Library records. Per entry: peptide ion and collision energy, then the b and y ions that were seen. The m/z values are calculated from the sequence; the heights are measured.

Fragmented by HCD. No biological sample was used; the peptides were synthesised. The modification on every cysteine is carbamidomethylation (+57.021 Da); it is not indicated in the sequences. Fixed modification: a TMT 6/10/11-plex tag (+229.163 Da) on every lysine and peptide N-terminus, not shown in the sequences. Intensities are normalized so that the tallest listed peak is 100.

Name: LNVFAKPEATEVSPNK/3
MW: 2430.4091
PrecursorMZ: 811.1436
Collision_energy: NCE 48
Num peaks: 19
294.189 1 y3(2+)
343.254 74 b1
376.276 56 y1
457.297 100 b2
490.319 11 y2
556.366 42 b3
566.368 10 b6(2+)
587.371 49 y3
674.403 24 y4
679.416 8 b8(2+)
703.434 34 b4
714.934 3 b9(2+)
765.458 1 b10(2+)
773.472 7 y5
774.471 20 b5
829.980 3 b11(2+)
1003.562 1 y7
1131.729 2 b6
1300.695 2 y10

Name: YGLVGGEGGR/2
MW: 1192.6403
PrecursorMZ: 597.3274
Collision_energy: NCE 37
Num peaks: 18
175.119 75 y1
232.140 7 y2
289.162 100 y3
316.162 5 y7(2+)
393.234 51 b1
450.255 40 b2
475.226 9 y5
532.247 35 y6
563.339 86 b3
631.316 41 y7
662.407 68 b4
719.429 27 b5
744.400 14 y8
776.450 37 b6
801.421 96 y9
905.493 64 b7
962.514 23 b8
1019.536 32 b9

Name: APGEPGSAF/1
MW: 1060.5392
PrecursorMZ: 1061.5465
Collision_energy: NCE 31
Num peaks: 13
166.086 2 y1
301.207 63 b1
381.177 4 y4
398.260 4 b2
455.282 11 b3
478.230 74 y5
584.324 100 b4
607.272 1 y6
681.377 4 b5
738.398 7 b6
761.346 68 y8
825.430 13 b7
896.468 14 b8

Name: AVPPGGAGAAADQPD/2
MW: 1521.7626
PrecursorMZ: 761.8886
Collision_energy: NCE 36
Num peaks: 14
134.045 6 y1
231.098 100 y2
301.207 17 b1
400.276 57 b2
497.328 5 b3
651.403 4 b5
708.424 19 b6
779.461 9 b7
836.483 11 b8
907.520 10 b9
978.557 9 b10
1049.594 4 b11
1164.621 9 b12
1292.680 6 b13